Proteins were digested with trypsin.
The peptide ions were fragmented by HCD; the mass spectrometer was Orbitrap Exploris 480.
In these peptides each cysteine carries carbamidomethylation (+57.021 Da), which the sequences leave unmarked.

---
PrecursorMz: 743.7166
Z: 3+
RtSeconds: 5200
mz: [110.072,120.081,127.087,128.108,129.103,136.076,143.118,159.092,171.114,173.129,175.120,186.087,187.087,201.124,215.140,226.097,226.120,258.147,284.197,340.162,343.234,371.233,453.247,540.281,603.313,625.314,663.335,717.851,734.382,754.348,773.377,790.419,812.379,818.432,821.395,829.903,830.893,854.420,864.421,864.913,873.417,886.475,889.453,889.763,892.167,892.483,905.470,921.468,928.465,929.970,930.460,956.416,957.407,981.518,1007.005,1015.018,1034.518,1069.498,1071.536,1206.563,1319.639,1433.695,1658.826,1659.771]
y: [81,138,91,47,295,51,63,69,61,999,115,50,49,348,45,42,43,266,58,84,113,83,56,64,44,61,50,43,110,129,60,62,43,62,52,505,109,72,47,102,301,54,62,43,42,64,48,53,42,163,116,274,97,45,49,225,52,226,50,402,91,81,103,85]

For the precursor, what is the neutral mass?
Applying (m/z − 1.00728) × 3 yields 2228.128 Da.

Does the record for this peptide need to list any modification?
The answer is no.

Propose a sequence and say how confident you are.
- TVGLLSPQNIHISDEWYTR	0.99

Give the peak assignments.
| m/z | ion |
|---|---|
| 110.07 | imm(H) |
| 136.08 | imm(Y) |
| 143.12 | GL-CO internal |
| 159.09 | imm(W) |
| 171.11 | GL internal |
| 173.13 | a2 |
| 175.12 | y1 |
| 201.12 | b2 |
| 226.12 | PQ internal |
| 258.15 | b3 |
| 284.20 | GLL internal |
| 340.16 | PQN internal |
| 343.23 | a4 |
| 371.23 | b4 |
| 453.25 | PQNI internal |
| 625.31 | y4 |
| 754.35 | y5 |
| 821.40 | y13-NH3(2+) |
| 829.90 | y13(2+) |
| 864.42 | y14-H2O(2+) |
| 864.91 | y14-NH3(2+) |
| 873.42 | y14(2+) |
| 892.48 | b9-H2O |
| 929.97 | y15(2+) |
| 956.42 | y7 |
| 1015.02 | y17(2+) |
| 1069.50 | y8 |
| 1206.56 | y9 |
| 1319.64 | y10 |
| 1433.70 | y11 |
| 1658.83 | y13 |

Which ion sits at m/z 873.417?
m/z 873.417: y14(2+), the last 14 residues (SPQNIHISDEWYTR), charge 2+.

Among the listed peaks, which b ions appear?
b2, b3 and b4.

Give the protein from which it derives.
Collagen alpha-1(XII) chain isoform X1 (COL12A1, A0ABM5GDJ7, Pogona vitticeps), residues 2117 to 2135.

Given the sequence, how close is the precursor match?
We calculate m/z 743.7148, so the error is +2.4 ppm.